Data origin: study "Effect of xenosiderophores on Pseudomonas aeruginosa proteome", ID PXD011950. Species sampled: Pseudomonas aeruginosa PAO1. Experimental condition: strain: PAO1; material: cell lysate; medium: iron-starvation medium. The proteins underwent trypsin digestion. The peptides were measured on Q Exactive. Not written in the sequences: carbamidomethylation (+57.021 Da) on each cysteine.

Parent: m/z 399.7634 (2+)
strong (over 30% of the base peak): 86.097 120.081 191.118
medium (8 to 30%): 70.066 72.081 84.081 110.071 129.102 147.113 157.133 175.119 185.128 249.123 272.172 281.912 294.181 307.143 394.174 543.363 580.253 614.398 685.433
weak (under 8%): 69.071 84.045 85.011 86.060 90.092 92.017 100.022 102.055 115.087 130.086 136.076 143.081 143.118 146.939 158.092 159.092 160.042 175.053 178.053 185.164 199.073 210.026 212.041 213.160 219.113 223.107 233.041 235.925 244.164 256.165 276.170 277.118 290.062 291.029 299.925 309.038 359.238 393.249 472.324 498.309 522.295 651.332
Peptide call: IAAALALR (secure, 99%)
Formula: C36H67N11O9; Theoretical neutral mass: 797.5123 Da; Intensity explained: 31%; Bonds covered: 6 of 7; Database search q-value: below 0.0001; Protein match: NADP-dependent malic enzyme (PA5046, Q9HUD3); Location: 342-349; Organism: Pseudomonas aeruginosa; Measured neutral mass: 797.512 Da; Order taken from the database: A6-L7
Explained peaks:
  175.12 y1
  359.24 y3
  472.32 y4
  543.36 y5
  614.40 y6
  685.43 y7
  185.13 b2
  256.17 b3
  158.09 y1-NH3
  157.13 a2
  86.10 imm L/I